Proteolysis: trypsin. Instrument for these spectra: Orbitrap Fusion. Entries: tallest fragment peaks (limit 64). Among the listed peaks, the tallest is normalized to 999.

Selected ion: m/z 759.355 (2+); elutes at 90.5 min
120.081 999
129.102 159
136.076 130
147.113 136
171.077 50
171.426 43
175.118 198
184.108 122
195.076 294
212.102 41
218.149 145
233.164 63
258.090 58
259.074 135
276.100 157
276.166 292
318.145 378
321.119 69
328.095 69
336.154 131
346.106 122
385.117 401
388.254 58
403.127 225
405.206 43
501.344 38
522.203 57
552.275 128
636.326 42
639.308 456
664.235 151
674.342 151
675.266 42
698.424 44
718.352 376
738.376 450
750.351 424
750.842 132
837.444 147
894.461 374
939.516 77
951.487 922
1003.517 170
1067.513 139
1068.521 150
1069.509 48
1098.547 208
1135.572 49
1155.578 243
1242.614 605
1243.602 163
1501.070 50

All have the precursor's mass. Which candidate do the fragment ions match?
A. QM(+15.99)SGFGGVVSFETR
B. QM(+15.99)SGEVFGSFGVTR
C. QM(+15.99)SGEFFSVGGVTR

Answer: A
Per candidate, the matched b and y ions number 13 for A, 6 for B and 6 for C.

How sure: secure
Peak annotations: 120.081 imm(F); 175.118 y1; 212.102 b2-CH4SO; 258.090 b2-H2O; 259.074 b2-NH3; 276.100 b2; 276.166 y2; 346.106 b3-NH3; 403.127 b4-NH3; 405.206 y3; 552.275 y4; 639.308 y5; 664.235 b7-NH3; 738.376 y6; 750.351 precursor-H2O²⁺; 750.842 precursor-NH3²⁺; 837.444 y7; 894.461 y8; 951.487 y9; 1098.547 y10; 1155.578 y11; 1242.614 y12